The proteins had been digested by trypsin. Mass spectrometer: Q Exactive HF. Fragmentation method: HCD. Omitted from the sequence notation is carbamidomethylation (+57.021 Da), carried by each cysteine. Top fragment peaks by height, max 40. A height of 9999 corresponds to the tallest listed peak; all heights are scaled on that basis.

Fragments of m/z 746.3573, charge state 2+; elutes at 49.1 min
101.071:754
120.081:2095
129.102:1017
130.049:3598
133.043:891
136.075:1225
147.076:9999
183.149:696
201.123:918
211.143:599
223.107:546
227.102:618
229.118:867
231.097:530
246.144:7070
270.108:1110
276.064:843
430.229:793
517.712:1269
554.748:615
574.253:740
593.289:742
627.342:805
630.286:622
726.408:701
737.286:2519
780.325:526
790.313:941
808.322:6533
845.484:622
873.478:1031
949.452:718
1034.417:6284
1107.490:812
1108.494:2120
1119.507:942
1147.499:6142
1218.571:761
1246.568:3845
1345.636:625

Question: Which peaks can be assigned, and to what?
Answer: y1 147.076; y2 246.144; b7 808.322; b9 1034.417; b10 1147.499; b11 1246.568; y1-NH3 130.049; b6 737.286; imm. F 120.081; b9 2+ 517.712; imm. Y 136.075; a10 1119.507; b7-H2O 790.313; y2-NH3 229.118; a11 1218.571; imm. Q 101.071; b10 2+ 574.253; b12 1345.636; internal PE 227.102; a2 223.107; a7 780.325

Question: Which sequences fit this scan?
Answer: SYFSHDAPEIVVQ 99%